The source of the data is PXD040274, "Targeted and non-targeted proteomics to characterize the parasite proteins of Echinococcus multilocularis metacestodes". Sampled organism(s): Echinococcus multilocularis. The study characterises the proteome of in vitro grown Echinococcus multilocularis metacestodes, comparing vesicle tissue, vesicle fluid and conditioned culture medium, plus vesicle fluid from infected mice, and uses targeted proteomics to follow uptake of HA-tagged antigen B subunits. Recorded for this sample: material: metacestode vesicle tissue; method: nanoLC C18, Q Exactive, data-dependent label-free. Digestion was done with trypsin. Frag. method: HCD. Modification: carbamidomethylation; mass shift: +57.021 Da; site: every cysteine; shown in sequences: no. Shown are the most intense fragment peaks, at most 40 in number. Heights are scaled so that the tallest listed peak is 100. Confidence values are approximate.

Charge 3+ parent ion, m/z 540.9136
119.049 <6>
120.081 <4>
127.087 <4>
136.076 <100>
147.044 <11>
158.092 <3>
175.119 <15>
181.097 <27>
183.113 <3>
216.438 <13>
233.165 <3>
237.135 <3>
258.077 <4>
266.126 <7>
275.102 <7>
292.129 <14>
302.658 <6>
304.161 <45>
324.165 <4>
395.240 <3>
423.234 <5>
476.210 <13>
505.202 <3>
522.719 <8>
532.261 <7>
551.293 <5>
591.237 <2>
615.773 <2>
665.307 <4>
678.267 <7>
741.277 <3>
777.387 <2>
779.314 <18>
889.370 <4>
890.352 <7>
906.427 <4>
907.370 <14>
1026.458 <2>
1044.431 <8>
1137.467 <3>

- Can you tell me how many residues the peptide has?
  14 residues long.

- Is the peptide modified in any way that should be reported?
  No modifications to list.

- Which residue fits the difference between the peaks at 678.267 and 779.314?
  The residue matching the gap of 101.047 is threonine (T), residue mass 101.048.

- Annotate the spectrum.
  175.119 is y1 +R | 304.161 is y2 +E | 476.210 is y4 +GD | 591.237 is y5 +D | 678.267 is y6 +S | 779.314 is y7 +T | 907.370 is y8 +Q | 1044.431 is y9 +H | 522.719 is y9++ | 615.773 is y11++ +SV | 665.307 is y12++ +V | 292.129 is b2 +YQ | 158.092 is y1-NH3 | 889.370 is y8-H2O | 890.352 is y8-NH3 | 275.102 is b2-NH3 | 237.135 is internal-VH | 266.126 is internal-HQ | 324.165 is internal-SVH | 423.234 is internal-VSVH | 136.076 is Imm-Y

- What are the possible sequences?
  - YQVSVHQTSDGDER 0.99

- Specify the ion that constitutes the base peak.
  mz=136.076; ion=Imm-Y; description=the immonium ion of tyrosine

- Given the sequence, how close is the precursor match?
  Theory gives m/z 540.9131; the error is then +0.9 ppm.